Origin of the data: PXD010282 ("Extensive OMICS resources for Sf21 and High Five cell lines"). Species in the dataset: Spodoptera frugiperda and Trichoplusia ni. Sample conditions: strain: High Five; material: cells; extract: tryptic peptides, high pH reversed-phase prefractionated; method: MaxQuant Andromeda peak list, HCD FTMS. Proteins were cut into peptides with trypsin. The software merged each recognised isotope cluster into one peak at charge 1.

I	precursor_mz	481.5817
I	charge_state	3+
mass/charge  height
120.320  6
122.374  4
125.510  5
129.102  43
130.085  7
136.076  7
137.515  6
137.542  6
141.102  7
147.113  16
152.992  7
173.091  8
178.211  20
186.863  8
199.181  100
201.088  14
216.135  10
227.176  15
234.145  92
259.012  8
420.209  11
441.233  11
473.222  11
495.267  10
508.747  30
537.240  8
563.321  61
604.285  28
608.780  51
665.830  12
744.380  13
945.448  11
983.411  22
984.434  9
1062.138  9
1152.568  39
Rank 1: LLAEAHQM[Oxidation]LADSK
Certainty: high
Other possibilities: nothing close
Modifications: oxidation on M8 | Formula: C61H103N17O21S | Calculated monoisotopic mass: 1441.7235 Da | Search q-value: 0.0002 | Neutral mass: 1441.723 Da | Order not shown by the fragments: A3-E4, H6-L9, A10-D11
Marked peaks: 129.102 y1-H2O, 130.085 y1-NH3, 147.113 y1, 173.091 internal AE-CO, 199.181 a2, 201.088 internal AE, 216.135 y2-H2O, 227.176 b2, 234.145 y2, 420.209 y4, 473.222 y8^2+, 508.747 y9^2+, 945.448 y8, 1152.568 y11-CH4SO